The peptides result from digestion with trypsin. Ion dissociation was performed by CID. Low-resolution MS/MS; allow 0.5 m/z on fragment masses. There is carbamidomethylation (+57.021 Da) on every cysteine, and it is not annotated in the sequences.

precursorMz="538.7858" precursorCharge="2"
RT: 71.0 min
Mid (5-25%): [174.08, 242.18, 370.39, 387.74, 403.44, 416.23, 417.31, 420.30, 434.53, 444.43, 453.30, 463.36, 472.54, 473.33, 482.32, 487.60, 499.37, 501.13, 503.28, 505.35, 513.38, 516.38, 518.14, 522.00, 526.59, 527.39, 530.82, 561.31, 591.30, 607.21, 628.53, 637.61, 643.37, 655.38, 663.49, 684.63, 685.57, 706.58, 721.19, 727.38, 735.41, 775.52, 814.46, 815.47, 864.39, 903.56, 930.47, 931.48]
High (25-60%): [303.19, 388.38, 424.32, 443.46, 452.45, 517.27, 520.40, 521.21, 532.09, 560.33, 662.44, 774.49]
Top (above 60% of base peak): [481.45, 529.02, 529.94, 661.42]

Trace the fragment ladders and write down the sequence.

The precursor at m/z 538.7858, charge 2+, has a neutral mass of 1075.557 Da.

y ladder as read from the C-terminus, with water plus a proton (19.018) as the base:
y? 388.38: +369.36 = residues left unassigned
y? 503.28: +114.90 = D
y? 560.33: +57.05 = G
y? 661.42: +101.09 = T
y? 774.49: +113.07 = L/I
y? 903.56: +129.07 = E
Remaining mass between the last y ion and MH+: 173.00 = residues left unassigned

With a proton (1.007) as the starting point, the b ladder from the N-terminus reads:
b? 174.08: +173.07 = residues left unassigned
b? 303.19: +129.11 = E
b? 416.23: +113.04 = L/I
b? 517.27: +101.04 = T
b? 930.47: +413.20 = residues left unassigned
Subtract the last b ion from the whole peptide (MH+, less water): 128.08 = K/Q

Across the two ladders, b 930.47 to the complement of y 388.38: 241.28 = a gap that fits K/Q + L/I (order open)

Together the steps give <173.07>ELTGD<241.28>(K/Q), with each open stretch written as its mass. Read L as L or I.

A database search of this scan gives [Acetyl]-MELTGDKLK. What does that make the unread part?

[Acetyl]-M weighs 173.051, for the gap of 173.07.
KL weighs 241.179, for the gap of 241.28.
The whole peptide comes to 1075.558 Da, against 1075.557 measured.

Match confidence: firm
Fragment matches:
y3 388.38
y4 503.28
y5 560.33
y6 661.42
y7 774.49
y7^2 387.74
y8 903.56
y8^2 452.45
b1 174.08
b2 303.19
b3 416.23
b4 517.27
b8 930.47
y2-H2O 242.18
y6-H2O 643.37
y8-H2O^2 443.46
p-H2O^2 529.94
b3+i 417.31
b4+i 518.14
y5+i 561.31
y6+i 662.44
y7+i 775.52
b8+i 931.48